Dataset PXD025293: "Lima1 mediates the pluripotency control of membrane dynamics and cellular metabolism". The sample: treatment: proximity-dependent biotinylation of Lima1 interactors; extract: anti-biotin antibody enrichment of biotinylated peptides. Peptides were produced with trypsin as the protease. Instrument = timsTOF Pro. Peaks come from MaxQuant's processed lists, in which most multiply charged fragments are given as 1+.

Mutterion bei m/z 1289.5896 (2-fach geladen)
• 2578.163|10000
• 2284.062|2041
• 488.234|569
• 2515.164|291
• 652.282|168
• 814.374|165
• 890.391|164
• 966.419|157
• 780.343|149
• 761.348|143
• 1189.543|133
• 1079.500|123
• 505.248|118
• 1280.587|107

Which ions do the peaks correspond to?
488.234 (y_4); 505.248 (b_4); 652.282 (b_5); 761.348 (y_6); 780.343 (b_6); 890.391 (y_7); 966.419 (b_7); 1079.500 (b_8); 1189.543 (y_10); 1280.587 (prec-18^2); 2284.062 (y_18); 2578.163 (prec)

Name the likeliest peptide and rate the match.
FM[Oxidation]PIM[Oxidation]QWLYFDALEC[Carbamidomethyl]LPEDK (firm, 99%)

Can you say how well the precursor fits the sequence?
From the calculated m/z, 1289.5888, an error of +0.6 ppm follows.

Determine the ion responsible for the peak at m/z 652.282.
m/z 652.282 is due to b_5, that is, the first 5 residues (FMPIM), charge 1+.